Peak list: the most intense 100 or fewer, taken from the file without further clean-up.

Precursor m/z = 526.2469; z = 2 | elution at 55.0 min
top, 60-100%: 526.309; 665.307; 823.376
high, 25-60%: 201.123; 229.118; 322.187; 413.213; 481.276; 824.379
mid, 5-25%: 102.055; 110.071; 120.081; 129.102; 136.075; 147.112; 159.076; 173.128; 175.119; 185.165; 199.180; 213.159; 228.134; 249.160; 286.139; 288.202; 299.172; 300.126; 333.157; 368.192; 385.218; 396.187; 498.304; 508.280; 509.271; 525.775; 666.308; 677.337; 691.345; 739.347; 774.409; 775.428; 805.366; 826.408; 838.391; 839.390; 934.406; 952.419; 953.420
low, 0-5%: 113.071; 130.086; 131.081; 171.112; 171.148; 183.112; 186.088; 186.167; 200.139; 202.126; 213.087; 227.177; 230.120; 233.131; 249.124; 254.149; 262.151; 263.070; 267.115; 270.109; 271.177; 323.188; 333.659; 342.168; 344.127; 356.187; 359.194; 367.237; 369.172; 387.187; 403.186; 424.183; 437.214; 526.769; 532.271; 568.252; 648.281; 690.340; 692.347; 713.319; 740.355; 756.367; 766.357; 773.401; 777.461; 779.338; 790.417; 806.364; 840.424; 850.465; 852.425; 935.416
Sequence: VEGTPMDFR
Conf.: 99%
Mods: none
Formula: C45H70N12O15S
Error: -1.1 ppm
Cleavages seen: 8 of 8
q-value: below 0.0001
Observed mass: 1050.479 Da
Stretches of unproven order: none
Assigned peaks:
imm E	102.055
imm F	120.081
int(GT-CO)	131.081
int(GT)	159.076
y1	175.119
a2	201.123
a2 M+1	202.126
b2	229.118
b2 M+1	230.120
b3	286.139
y2	322.187
y2 M+1	323.188
y5++	333.157
y5++ M+1	333.659
int(PMD)	344.127
a4	359.194
b4-H2O	369.172
b4	387.187
y7-H2O++	403.186
y3	437.214
y4	568.252
y5-NH3	648.281
y5	665.307
y5 M+1	666.308
y6	766.357
y7-H2O	805.366
y7-H2O M+1	806.364
y7	823.376
y7 M+1	824.379
y8-H2O	934.406
y8-H2O M+1	935.416
y8	952.419
y8 M+1	953.420

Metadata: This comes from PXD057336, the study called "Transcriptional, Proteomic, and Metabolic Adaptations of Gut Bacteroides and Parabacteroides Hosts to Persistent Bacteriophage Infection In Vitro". The study asks how gut Bacteroides and Parabacteroides hosts adapt to persistent phage infection (crAss-like and other phages), allowing phage and host to coexist. Four phage-host pairs were serially co-cultured with phage, or without phage as controls, for 5 days in FAB medium, with 4 biological replicates each. Cell pellets and culture supernatants were collected at mid-log phase on day 5 for proteomics. Protein cleavage by trypsin. Peptides were fragmented with HCD and the spectra were recorded on Orbitrap Exploris 480.